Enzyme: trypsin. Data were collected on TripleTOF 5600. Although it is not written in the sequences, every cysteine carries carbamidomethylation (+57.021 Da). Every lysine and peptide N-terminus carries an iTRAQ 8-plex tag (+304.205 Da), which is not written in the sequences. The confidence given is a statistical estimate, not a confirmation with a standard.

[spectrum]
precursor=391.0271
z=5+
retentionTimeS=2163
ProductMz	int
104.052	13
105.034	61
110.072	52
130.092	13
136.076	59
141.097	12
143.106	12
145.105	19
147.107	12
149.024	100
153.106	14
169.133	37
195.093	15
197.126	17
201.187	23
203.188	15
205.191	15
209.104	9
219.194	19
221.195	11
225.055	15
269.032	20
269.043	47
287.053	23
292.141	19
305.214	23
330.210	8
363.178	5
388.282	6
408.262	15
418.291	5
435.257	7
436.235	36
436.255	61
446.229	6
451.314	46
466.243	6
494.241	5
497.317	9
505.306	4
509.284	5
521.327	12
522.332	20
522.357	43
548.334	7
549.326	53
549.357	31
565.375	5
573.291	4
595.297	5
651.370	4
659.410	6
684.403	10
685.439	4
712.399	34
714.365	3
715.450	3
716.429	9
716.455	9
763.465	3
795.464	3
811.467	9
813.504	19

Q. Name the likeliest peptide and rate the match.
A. MLYVPVMPGHAK 99%

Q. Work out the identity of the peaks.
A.
451.31: y1
522.36: y2
659.41: y3
330.21: y3^2+
716.43: y4
813.50: y5
436.26: b1
712.40: b3
811.47: b4
408.26: a1
684.40: a3
292.14: int PGH
363.18: int PGHA
104.05: imm M
110.07: imm H
136.08: imm Y
305.21: tag ion